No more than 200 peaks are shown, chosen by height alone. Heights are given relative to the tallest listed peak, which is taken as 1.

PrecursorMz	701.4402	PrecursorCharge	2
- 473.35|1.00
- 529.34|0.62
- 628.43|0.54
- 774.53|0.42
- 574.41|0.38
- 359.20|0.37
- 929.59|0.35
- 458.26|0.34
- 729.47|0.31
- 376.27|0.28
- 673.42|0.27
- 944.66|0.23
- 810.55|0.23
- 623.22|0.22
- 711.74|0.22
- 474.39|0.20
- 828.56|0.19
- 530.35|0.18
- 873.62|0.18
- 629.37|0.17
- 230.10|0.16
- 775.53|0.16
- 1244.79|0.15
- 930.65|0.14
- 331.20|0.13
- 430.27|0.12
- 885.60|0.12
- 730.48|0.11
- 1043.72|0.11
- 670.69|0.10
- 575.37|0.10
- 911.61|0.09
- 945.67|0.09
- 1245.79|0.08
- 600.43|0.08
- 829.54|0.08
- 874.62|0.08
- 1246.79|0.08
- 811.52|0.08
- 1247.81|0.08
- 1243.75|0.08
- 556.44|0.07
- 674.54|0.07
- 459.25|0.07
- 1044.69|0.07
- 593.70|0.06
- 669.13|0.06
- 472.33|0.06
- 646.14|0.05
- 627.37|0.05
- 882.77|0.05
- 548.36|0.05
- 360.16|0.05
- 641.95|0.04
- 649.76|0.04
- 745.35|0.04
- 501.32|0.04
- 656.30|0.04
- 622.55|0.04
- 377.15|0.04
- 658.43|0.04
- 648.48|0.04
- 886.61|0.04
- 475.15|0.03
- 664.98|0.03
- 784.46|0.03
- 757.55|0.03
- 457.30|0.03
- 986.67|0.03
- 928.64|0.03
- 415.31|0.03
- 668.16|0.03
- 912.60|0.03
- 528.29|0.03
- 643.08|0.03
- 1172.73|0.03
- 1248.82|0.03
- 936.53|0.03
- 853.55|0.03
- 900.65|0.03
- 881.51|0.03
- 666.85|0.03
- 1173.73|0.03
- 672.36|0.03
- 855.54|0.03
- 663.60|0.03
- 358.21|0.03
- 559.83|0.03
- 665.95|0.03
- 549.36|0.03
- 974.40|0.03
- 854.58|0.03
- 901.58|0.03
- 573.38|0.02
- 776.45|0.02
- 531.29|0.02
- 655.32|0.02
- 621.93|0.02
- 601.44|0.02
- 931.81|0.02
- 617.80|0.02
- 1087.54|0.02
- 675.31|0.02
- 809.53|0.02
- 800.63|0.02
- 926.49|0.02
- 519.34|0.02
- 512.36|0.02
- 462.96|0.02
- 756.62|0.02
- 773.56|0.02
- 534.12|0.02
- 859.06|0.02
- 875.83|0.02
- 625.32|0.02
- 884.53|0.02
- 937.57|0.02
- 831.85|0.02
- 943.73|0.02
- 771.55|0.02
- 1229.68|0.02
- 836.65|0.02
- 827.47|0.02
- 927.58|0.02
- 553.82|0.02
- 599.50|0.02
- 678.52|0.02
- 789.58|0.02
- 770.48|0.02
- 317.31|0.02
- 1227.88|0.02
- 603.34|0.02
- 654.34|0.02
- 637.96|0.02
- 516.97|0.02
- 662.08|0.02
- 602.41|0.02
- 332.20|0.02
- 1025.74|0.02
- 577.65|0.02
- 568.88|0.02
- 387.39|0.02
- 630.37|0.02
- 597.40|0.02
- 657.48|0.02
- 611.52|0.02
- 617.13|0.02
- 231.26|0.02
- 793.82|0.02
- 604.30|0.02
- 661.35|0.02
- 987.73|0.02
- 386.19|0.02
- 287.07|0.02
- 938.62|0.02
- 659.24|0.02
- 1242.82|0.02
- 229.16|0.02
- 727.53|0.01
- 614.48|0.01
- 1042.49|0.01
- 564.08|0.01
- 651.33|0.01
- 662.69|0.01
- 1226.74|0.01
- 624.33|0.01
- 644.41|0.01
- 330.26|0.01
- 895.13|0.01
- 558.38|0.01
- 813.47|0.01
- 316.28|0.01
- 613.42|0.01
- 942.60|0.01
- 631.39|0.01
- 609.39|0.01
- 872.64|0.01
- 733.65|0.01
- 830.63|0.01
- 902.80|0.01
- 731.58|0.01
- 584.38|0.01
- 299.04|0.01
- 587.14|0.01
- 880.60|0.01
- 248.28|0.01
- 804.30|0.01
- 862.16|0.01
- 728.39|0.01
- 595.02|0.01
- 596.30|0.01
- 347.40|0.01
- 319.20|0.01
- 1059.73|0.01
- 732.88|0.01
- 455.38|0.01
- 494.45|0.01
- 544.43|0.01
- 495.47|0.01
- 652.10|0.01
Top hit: [TMT6plex]-EVAVTVTPK[TMT6plex] - 99%
Calculated mass: 1400.8645 Da | Precursor mass error: +1.0 ppm | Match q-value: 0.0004 | Neutral mass: 1400.866 Da | Order not fixed by the main ion series: none
Annotated peaks: 376.27 [y1], 473.35 [y2], 574.41 [y3], 673.42 [y4], 774.53 [y5], 873.62 [y6], 944.66 [y7], 1043.72 [y8], 359.20 [b1], 458.26 [b2], 529.34 [b3], 628.43 [b4], 729.47 [b5], 828.56 [b6], 929.59 [b7], 556.44 [y3-H2O], 855.54 [y6-H2O], 810.55 [b6-H2O], 911.61 [b7-H2O], 331.20 [a1], 430.27 [a2], 501.32 [a3], 600.43 [a4], 360.16 [b1 13C], 377.15 [y1 13C], 459.25 [b2 13C], 474.39 [y2 13C], 530.35 [b3 13C], 575.37 [y3 13C], 629.37 [b4 13C], 674.54 [y4 13C], 730.48 [b5 13C], 775.53 [y5 13C], 811.52 [b6-H2O 13C], 829.54 [b6 13C], 874.62 [y6 13C], 912.60 [b7-H2O 13C], 930.65 [b7 13C], 945.67 [y7 13C], 1044.69 [y8 13C]

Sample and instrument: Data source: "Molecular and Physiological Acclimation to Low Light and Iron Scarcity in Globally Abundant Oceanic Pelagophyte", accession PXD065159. In terms of species, the sample is from Pelagomonas calceolata. The study examines how the marine pelagophyte Pelagomonas calceolata acclimates to combined iron and light limitation. Cultures grown at high or low light and iron replete, deplete, or iron-resupplied were sampled at day and night for TMT-labelled proteomics, pooled into five TMT 10-plex sets with internal reference channels and fractionated by high-pH chromatography. The sample: strain: CCMP1756; material: cells; medium: Aquil synthetic seawater; mixed conditions: iron replete, deplete and resupply at high and low light, day and night, plus pooled reference; fraction: 9. The protein sample was treated with trypsin for digestion. For these measurements the instrument was LTQ Orbitrap Velos and fragmentation was done by CID. Low-resolution MS/MS; allow 0.5 m/z on fragment masses.